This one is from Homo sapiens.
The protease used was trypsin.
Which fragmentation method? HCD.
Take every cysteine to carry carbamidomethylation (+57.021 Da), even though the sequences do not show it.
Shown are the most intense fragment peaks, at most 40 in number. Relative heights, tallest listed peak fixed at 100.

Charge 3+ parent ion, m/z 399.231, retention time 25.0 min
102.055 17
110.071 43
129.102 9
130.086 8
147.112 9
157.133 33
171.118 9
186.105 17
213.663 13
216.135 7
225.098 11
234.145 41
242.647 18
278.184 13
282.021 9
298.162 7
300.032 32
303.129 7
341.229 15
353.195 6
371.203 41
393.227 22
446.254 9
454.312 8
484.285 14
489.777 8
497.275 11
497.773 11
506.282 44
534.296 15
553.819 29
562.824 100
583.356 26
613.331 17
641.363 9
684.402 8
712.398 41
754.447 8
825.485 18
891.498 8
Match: ALRLEELHSK
ID confidence: very high
Elemental formula: C52H90N16O16; Share of listed intensity explained: 83%; From protein: Nesprin-1 (SYNE1, Q8NF91); Position in protein: 2248-2257
Fragment annotation: imm(E) at 102.055, imm(H) at 110.071, y1-H2O at 129.102, y1-NH3 at 130.086, y1 at 147.112, a2 at 157.133, b3(2+) at 171.118, y3(2+) at 186.105, y2-H2O at 216.135, int(HS) at 225.098, y2 at 234.145, y4(2+) at 242.647, y5-H2O(2+) at 298.162, b3 at 341.229, y3-H2O at 353.195, y3 at 371.203, p-H2O(3+) at 393.227, b4 at 454.312, y4 at 484.285, y8-H2O(2+) at 497.275, y8-NH3(2+) at 497.773, y8(2+) at 506.282, y9-H2O(2+) at 553.819, y9(2+) at 562.824, b5 at 583.356, y5 at 613.331, a6 at 684.402, b6 at 712.398, b7 at 825.485